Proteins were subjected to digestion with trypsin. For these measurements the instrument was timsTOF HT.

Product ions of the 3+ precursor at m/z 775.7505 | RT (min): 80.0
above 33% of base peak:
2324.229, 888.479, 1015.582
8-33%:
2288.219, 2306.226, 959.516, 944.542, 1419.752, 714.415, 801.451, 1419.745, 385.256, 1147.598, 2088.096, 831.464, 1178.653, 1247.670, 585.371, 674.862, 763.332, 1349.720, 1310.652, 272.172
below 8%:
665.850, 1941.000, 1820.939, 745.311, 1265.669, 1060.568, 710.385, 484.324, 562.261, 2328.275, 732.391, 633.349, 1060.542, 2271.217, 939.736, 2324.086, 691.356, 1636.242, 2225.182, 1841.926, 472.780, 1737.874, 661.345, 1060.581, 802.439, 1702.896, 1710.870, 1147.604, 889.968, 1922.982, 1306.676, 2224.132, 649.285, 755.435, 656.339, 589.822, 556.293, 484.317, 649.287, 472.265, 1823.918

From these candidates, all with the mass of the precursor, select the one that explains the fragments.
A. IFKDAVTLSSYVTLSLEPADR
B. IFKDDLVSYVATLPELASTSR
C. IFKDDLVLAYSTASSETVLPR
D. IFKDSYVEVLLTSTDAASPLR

Result: C, IFKDDLVLAYSTASSETVLPR. Matched b and y ion counts: 0 for A, 2 for B, 23 for C and 2 for D.

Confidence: firm
Assignments: 888.479 y8, 1015.582 b9, 959.516 y9, 944.542 b8, 1419.752 b13-H2O, 714.415 y6, 801.451 y7, 385.256 y3, 1147.598 y11, 831.464 b7, 1178.653 b10, 1247.670 b11-H2O, 585.371 y5, 674.862 b12-H2O++, 1349.720 b12-NH3, 1310.652 y12, 272.172 y2, 1941.000 b18, 1265.669 b11, 1060.568 y10, 710.385 b13-H2O++, 484.324 y4, 732.391 b6, 633.349 b11++, 691.356 y13++, 1841.926 b17, 472.780 b8++, 1922.982 b18-H2O, 589.822 b10++, 1823.918 b17-H2O